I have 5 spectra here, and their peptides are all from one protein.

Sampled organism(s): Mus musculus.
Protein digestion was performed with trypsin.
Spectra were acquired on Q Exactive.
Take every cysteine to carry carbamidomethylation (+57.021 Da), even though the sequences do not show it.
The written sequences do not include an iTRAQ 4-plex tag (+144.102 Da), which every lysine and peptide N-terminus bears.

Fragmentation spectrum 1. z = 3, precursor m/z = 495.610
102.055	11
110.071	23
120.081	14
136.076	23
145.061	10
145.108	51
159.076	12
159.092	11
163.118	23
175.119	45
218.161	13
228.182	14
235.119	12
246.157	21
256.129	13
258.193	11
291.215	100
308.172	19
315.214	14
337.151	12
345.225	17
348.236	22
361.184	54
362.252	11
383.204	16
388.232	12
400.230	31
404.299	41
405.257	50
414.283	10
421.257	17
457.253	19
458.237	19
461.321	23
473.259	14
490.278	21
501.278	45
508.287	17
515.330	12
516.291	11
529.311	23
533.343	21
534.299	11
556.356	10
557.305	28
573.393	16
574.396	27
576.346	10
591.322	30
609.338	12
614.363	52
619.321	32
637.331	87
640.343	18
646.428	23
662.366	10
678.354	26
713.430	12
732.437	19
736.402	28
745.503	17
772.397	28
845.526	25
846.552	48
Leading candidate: TDPVTNVITPQR
Match confidence: 99%
Peak annotations: y1 +R at 175.119, y3 +PQ at 400.230, y4 +T at 501.278, y5 +I at 614.363, y6 +V at 713.430, b1 +T at 246.157, b2 +D at 361.184, b3 +P at 458.237, b4 +V at 557.305, b6 +TN at 772.397, y3-NH3 at 383.204, b5-H2O at 640.343, a1 at 218.161, a4 at 529.311, whole tag at 145.108

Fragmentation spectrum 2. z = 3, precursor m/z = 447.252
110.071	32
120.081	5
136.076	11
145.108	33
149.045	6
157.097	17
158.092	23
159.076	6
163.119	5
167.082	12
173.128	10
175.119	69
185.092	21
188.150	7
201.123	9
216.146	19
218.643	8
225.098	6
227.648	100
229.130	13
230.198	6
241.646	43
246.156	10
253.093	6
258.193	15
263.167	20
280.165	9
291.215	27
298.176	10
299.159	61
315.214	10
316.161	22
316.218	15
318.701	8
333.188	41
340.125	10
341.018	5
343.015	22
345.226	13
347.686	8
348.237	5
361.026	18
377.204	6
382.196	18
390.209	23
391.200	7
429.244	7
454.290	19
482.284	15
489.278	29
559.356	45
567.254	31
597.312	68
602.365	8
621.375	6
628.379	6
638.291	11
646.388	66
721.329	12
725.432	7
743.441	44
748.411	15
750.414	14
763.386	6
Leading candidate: LSHDPSIISAR
Match confidence: 99%
Peak annotations: y1 +R at 175.119, y2 +A at 246.156, y3 +S at 333.188, y5 +II at 559.356, y6 +S at 646.388, y7 +P at 743.441, b1 +L at 258.193, b2 +S at 345.226, b3 +H at 482.284, b3(2+) at 241.646, b4 +D at 597.312, b4(2+) at 299.159, b5(2+) +P at 347.686, b6(2+) +S at 391.200, y1-NH3 at 158.092, y2-NH3 at 229.130, y3-NH3 at 316.161, y4-NH3 at 429.244, y6-H2O at 628.379, y7-H2O at 725.432, b6-H2O at 763.386, b6-H2O(2+) at 382.196, a1 at 230.198, a3 at 454.290, int. PS-CO at 157.097, int. SA at 159.076, int. PS-H2O at 167.082, int. SI-CO at 173.128, int. PS at 185.092, int. SI at 201.123, int. SH at 225.098, int. HD at 253.093, int. PSI-H2O at 280.165, int. PSI at 298.176, int. SHD at 340.125, imm. H at 110.071, whole tag at 145.108

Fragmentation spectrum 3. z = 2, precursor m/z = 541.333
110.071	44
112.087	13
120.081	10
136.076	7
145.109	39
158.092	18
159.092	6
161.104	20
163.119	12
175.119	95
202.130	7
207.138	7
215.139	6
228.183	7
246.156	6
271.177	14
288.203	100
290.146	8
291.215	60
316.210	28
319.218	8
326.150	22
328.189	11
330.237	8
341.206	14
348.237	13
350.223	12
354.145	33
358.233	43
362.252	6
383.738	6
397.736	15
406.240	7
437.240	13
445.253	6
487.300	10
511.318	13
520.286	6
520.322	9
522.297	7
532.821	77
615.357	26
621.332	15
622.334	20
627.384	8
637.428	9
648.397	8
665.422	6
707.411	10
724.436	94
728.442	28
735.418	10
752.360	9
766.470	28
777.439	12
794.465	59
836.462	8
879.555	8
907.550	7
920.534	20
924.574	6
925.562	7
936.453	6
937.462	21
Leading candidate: GRPPIELR
Match confidence: 98%
Peak annotations: y1 +R at 175.119, y2 +L at 288.203, y5 +PIE at 627.384, y6 +P at 724.436, b1 +G at 202.130, b2 +R at 358.233, b5 +PPI at 665.422, b6 +E at 794.465, b6(2+) at 397.736, b7 +L at 907.550, y1-NH3 at 158.092, y2-NH3 at 271.177, y6-NH3 at 707.411, b2-NH3 at 341.206, b5-NH3 at 648.397, b6-NH3 at 777.439, a2 at 330.237, a5 at 637.428, a6 at 766.470, a7 at 879.555, parent-NH3(2+) at 532.821, int. PPIE at 437.240, imm. R-NH3 at 112.087, whole tag at 145.109

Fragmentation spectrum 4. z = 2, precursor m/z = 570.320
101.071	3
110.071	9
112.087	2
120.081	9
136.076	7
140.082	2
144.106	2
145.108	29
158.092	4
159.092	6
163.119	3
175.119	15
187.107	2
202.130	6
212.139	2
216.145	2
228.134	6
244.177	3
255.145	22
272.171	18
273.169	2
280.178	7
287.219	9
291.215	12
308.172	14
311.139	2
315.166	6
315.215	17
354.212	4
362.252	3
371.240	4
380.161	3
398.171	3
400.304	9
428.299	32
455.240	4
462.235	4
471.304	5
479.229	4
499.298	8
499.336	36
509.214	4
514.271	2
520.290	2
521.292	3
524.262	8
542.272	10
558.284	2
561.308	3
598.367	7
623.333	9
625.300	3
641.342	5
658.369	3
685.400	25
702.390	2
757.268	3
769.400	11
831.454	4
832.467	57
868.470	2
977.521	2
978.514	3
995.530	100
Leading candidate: YFSVQVPR
Match confidence: 99%
Peak annotations: y1 +R at 175.119, y2 +P at 272.171, y3 +V at 371.240, y4 +Q at 499.298, y5 +V at 598.367, y6 +S at 685.400, y7 +F at 832.467, b1 +Y at 308.172, b2 +F at 455.240, b3 +S at 542.272, b4 +V at 641.342, b5 +Q at 769.400, b6 +V at 868.470, y1-NH3 at 158.092, y2-NH3 at 255.145, y3-NH3 at 354.212, b3-H2O at 524.262, b4-H2O at 623.333, a1 at 280.178, int. SV at 187.107, int. VQ at 228.134, int. SVQ at 315.166, int. FSVQ at 462.235, imm. Q at 101.071, imm. R-NH3 at 112.087, imm. F at 120.081, imm. Y at 136.076, whole tag at 145.108

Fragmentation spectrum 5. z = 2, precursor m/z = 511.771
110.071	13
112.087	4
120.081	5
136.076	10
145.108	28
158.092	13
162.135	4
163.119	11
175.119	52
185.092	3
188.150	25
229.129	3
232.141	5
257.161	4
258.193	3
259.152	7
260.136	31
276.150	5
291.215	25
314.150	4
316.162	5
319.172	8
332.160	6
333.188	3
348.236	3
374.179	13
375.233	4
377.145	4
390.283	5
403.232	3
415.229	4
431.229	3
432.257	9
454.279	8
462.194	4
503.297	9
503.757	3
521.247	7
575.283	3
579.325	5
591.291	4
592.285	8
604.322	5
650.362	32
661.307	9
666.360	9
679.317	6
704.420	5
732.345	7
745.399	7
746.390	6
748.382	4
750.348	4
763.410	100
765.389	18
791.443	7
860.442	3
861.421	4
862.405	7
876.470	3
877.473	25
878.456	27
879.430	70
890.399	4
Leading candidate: DPSFVSAR
Match confidence: 99%
Peak annotations: y1 +R at 175.119, y3 +SA at 333.188, y4 +V at 432.257, y5 +F at 579.325, y6 +S at 666.360, y7 +P at 763.410, b1 +D at 260.136, b4 +PSF at 591.291, y1-NH3 at 158.092, y2-NH3 at 229.129, y3-NH3 at 316.162, y4-NH3 at 415.229, y7-H2O at 745.399, y7-NH3 at 746.390, a1 at 232.141, int. PSF-H2O at 314.150, int. PSF at 332.160, int. PSFV at 431.229, imm. R-NH3 at 112.087, imm. F at 120.081, whole tag at 145.108

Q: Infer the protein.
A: Cation channel sperm-associated targeting subunit tau (C2cd6, A0A5F8MPU3).